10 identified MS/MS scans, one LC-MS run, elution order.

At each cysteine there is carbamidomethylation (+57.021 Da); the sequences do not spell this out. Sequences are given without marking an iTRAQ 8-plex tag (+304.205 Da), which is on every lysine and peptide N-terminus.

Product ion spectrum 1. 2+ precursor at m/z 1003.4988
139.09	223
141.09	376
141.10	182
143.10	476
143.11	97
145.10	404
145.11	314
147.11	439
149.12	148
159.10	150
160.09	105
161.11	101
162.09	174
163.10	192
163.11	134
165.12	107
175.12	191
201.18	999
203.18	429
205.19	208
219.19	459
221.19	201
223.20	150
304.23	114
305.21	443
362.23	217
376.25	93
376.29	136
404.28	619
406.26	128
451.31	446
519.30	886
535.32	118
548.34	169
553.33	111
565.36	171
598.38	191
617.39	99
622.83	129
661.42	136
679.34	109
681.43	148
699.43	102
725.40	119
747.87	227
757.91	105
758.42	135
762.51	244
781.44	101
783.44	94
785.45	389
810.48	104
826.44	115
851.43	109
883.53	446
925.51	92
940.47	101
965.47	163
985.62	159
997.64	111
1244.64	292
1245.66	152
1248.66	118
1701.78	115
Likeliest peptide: VDCTANTNTCNK (99%)
Theoretical neutral mass: 2004.9818 Da
Intensity explained: 22%
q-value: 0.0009
Protein's organism: Homo sapiens
Neutral mass: 2004.983 Da
Fragment ions:
- 519.30: b_2
- 404.28: b_1
- 451.31: y_1
- 565.36: y_2
- 548.34: y_2-17
- 965.47: b_6
- 376.29: a_1
- 725.40: y_3
- 826.44: y_4
- 851.43: b_5
- 679.34: b_3
- 940.47: y_5

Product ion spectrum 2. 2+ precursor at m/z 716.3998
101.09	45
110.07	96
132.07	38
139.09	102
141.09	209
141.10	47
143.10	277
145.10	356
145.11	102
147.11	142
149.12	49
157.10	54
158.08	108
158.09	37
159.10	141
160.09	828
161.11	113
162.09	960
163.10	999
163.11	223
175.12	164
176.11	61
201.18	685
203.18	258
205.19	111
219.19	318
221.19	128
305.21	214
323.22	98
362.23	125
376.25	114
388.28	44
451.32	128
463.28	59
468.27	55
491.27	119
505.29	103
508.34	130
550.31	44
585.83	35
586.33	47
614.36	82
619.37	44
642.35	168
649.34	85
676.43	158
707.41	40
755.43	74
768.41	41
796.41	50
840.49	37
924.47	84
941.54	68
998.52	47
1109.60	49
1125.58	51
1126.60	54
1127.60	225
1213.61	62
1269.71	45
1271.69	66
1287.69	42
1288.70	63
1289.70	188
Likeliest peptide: GETGFQGK (90%)
Theoretical neutral mass: 1430.7979 Da
Intensity explained: 13%
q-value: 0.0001
Neutral mass: 1430.785 Da
Fragment ions:
- 305.21: whole tag
- 508.34: y_2
- 451.32: y_1
- 362.23: b_1
- 491.27: b_2
- 649.34: b_4
- 924.47: b_6
- 941.54: y_6
- 463.28: a_2
- 796.41: b_5
- 619.37: y_3-17
- 768.41: a_5
- 707.41: precursor-18^2+
- 840.49: y_5

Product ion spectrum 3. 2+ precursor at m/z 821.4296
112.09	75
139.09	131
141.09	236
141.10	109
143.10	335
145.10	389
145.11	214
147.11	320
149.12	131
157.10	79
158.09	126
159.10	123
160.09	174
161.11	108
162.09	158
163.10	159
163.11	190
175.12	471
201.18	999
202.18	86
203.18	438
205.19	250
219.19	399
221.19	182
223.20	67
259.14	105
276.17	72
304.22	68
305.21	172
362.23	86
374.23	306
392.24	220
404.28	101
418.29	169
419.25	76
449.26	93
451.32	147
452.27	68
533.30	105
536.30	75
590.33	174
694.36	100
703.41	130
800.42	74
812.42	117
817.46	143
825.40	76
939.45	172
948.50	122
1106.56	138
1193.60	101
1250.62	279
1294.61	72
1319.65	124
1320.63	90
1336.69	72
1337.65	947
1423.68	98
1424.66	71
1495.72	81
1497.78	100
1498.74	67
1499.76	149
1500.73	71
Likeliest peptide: SGSGTMNLGGSLTR (99%)
Theoretical neutral mass: 1640.8459 Da
Intensity explained: 28%
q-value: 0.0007
Protein's organism: Homo sapiens
Neutral mass: 1640.845 Da
Fragment ions:
- 175.12: y_1
- 1250.62: y_13
- 392.24: b_1
- 590.33: y_6
- 939.45: b_7
- 305.21: whole tag
- 817.46: y_8
- 1106.56: y_11
- 703.41: y_7
- 158.09: y_1-17
- 948.50: y_9
- 812.42: precursor-18^2+
- 533.30: y_5
- 259.14: y_2-17
- 1193.60: y_12
- 694.36: b_5
- 449.26: b_2
- 825.40: b_6
- 112.09: imm. R-17
- 536.30: b_3
- 800.42: y_8-17
- 276.17: y_2

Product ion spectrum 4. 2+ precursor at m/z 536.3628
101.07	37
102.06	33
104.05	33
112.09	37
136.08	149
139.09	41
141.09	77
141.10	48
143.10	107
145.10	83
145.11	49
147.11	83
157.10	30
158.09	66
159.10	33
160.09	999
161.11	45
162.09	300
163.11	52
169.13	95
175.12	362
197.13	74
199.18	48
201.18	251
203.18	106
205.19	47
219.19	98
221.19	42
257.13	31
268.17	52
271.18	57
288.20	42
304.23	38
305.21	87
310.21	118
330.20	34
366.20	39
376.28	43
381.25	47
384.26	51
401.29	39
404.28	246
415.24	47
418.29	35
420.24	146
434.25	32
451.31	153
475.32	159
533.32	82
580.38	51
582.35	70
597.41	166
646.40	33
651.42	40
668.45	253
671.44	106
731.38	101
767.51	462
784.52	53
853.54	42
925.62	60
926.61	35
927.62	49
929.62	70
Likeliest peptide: VAPVLIR (95%)
Theoretical neutral mass: 1070.7119 Da
Intensity explained: 30%
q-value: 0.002
Neutral mass: 1070.711 Da
Fragment ions:
- 175.12: y_1
- 668.45: y_6
- 404.28: b_1
- 597.41: y_5
- 475.32: b_2
- 310.21: int PVL
- 671.44: b_4
- 158.09: y_1-17
- 271.18: y_2-17
- 784.52: b_5
- 268.17: int APV
- 580.38: y_5-17
- 384.26: y_3-17
- 381.25: int APVL
- 376.28: a_1
- 288.20: y_2
- 651.42: y_6-17
- 401.29: y_3
- 112.09: imm. R-17

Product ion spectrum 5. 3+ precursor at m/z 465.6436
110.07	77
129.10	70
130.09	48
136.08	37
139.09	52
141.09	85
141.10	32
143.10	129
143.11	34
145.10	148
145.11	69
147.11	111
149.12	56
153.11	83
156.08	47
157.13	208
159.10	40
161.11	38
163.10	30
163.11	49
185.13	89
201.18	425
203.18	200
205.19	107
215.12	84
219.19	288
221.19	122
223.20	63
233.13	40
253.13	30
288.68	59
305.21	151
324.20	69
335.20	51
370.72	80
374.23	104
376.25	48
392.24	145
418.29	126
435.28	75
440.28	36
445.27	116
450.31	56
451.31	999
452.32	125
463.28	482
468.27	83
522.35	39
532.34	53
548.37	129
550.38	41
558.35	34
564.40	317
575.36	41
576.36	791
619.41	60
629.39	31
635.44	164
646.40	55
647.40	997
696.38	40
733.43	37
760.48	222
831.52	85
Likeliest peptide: SALALAIK (99%)
Theoretical neutral mass: 1393.9118 Da
Intensity explained: 58%
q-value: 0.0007
Protein's organism: Homo sapiens
Neutral mass: 1393.909 Da
Fragment ions:
- 451.31: y_1
- 647.40: b_4
- 576.36: b_3
- 463.28: b_2
- 564.40: y_2
- 760.48: b_5
- 157.13: int AL-28
- 635.44: y_3
- 305.21: whole tag
- 392.24: b_1
- 548.37: a_3
- 445.27: b_2-18
- 185.13: int AL
- 831.52: b_6
- 435.28: a_2
- 619.41: a_4
- 558.35: b_3-18
- 629.39: b_4-18

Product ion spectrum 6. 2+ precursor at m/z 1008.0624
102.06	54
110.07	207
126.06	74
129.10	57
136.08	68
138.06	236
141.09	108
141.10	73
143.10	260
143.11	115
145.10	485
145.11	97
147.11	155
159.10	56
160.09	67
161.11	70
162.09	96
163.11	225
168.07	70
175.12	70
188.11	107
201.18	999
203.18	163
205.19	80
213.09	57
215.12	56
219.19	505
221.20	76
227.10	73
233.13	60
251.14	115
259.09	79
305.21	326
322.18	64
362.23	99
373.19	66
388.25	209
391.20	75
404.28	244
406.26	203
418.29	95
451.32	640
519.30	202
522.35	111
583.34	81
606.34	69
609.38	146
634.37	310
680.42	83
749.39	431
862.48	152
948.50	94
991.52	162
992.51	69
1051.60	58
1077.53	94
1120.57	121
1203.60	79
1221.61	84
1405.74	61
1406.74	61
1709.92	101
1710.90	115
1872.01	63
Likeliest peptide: TIDDLEETLASAK isolated at M+1 (90%)
Theoretical neutral mass: 2013.1091 Da
Intensity explained: 31%
Neutral mass: 2014.110 Da (M+1 peak)
Fragment ions:
- 451.32: y_1
- 749.39: b_4
- 305.21: whole tag
- 634.37: b_3
- 406.26: b_1
- 991.52: b_6
- 862.48: b_5
- 609.38: y_3
- 1120.57: b_7
- 522.35: y_2
- 1221.61: b_8
- 680.42: y_4
- 1203.60: b_8-18
- 1406.74: b_10 isotope
- 1405.74: b_10
- 102.06: imm. E

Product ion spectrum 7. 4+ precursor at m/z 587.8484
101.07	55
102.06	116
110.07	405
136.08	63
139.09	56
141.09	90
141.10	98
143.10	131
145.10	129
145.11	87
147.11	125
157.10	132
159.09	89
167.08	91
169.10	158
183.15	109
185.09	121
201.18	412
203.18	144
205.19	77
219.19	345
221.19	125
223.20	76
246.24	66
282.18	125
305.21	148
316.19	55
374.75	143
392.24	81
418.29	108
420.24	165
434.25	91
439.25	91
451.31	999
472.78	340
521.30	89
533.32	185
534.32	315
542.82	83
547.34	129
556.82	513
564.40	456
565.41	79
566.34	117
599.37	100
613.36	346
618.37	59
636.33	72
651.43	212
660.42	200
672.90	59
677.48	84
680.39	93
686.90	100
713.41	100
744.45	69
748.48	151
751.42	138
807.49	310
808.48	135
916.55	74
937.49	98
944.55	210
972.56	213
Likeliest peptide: ELLFHPALFEVPSLK (99%)
Theoretical neutral mass: 2347.3765 Da
Intensity explained: 56%
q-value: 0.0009
Protein's organism: Homo sapiens
Neutral mass: 2347.364 Da
Fragment ions:
- 451.31: y_1
- 556.82: b_7^2+
- 564.40: y_2
- 110.07: imm. H
- 613.36: b_8^2+
- 472.78: b_5^2+
- 807.49: b_4
- 651.43: y_3
- 944.55: b_5
- 660.42: b_3
- 169.10: int PA
- 748.48: y_4
- 305.21: whole tag
- 374.75: y_4^2+
- 751.42: b_10^2+
- 157.10: int PS-28
- 547.34: b_2
- 282.18: int PAL
- 185.09: int PS
- 102.06: imm. E
- 686.90: b_9^2+
- 141.10: int PA-28
- 434.25: b_1
- 167.08: int PS-18
- 521.30: b_6^2+
- 916.55: a_5

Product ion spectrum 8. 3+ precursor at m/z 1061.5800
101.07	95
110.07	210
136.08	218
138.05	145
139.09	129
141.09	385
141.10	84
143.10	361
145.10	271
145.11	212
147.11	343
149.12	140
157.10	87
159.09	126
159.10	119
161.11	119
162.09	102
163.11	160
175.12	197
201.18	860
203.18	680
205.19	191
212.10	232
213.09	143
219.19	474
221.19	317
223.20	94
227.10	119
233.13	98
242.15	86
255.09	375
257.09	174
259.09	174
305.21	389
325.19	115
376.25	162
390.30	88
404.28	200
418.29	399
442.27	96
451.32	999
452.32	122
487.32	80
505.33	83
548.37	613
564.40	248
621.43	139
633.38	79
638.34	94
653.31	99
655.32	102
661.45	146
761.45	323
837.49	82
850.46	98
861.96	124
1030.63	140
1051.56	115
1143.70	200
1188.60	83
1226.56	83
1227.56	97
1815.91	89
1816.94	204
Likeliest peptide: TLNQPDSQLQLTTGNGLFLSEGLK (90%)
Theoretical neutral mass: 3181.7444 Da
Intensity explained: 18%
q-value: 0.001
Protein's organism: Homo sapiens
Neutral mass: 3181.718 Da
Fragment ions:
- 451.32: y_1
- 305.21: whole tag
- 761.45: b_4
- 564.40: y_2
- 621.43: y_3
- 101.07: imm. Q
- 1188.60: b_8
- 837.49: y_5
- 633.38: b_3

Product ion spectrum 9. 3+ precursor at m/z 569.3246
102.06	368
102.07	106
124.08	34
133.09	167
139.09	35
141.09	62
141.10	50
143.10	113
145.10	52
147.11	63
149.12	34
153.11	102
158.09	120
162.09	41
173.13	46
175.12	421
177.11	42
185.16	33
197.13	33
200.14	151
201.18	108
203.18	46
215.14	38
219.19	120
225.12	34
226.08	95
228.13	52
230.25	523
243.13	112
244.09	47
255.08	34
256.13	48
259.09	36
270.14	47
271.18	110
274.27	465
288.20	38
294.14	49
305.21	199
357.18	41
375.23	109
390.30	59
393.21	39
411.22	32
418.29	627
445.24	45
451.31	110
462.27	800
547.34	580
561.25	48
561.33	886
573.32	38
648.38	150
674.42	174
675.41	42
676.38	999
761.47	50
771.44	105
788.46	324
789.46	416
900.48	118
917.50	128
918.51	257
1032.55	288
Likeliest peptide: LEELENLVSSLR (99%)
Theoretical neutral mass: 1704.9565 Da
Intensity explained: 74%
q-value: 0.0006
Protein's organism: Homo sapiens
Neutral mass: 1704.952 Da
Fragment ions:
- 676.38: b_3
- 561.33: y_5
- 462.27: y_4
- 418.29: b_1
- 547.34: b_2
- 175.12: y_1
- 789.46: b_4
- 102.06: imm. E
- 788.46: y_7
- 1032.55: b_6
- 918.51: b_5
- 305.21: whole tag
- 674.42: y_6
- 200.14: int NL-28
- 648.38: a_3
- 917.50: y_8
- 158.09: y_1-17
- 900.48: b_5-18
- 243.13: int EL
- 271.18: y_2-17
- 375.23: y_3
- 771.44: b_4-18
- 226.08: int EN-18
- 390.30: a_1
- 228.13: int NL
- 761.47: a_4
- 244.09: int EN
- 445.24: y_4-17
- 357.18: int LEN
- 215.14: int EL-28
- 288.20: y_2
- 259.09: int EE
- 225.12: int EL-18

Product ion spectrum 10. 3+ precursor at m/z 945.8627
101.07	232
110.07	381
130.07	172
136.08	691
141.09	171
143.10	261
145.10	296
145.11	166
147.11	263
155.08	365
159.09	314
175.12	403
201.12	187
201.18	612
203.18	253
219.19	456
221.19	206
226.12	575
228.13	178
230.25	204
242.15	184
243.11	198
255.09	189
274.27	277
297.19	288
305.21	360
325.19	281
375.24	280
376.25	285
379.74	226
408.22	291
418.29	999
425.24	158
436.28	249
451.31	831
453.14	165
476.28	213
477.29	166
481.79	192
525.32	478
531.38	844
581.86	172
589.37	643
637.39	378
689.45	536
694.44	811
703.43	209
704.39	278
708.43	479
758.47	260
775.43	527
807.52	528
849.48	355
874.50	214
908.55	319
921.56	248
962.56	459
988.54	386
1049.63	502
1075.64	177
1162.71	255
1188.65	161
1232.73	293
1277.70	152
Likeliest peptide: IIYLNQLLQEDSLNVADLTSLR (99%)
Theoretical neutral mass: 2834.5696 Da
Intensity explained: 38%
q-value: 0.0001
Protein's organism: Homo sapiens
Neutral mass: 2834.566 Da
Fragment ions:
- 418.29: b_1
- 531.38: b_2
- 694.44: b_3
- 136.08: imm. Y
- 589.37: y_5
- 807.52: b_4
- 775.43: y_7
- 1049.63: b_6
- 175.12: y_1
- 988.54: y_9
- 375.24: y_3
- 704.39: y_6
- 1162.71: b_7
- 921.56: b_5
- 101.07: imm. Q
- 874.50: y_8
- 476.28: y_4
- 1188.65: y_11

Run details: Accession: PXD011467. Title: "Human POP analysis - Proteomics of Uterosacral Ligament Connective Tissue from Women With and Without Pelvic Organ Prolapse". The sample material stems from Homo sapiens. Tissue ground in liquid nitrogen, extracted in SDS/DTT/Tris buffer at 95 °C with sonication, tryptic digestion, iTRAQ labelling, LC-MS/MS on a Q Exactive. Conditions of this sample: material: uterosacral ligament connective tissue. For digestion, trypsin was used. Spectrometer: Q Exactive.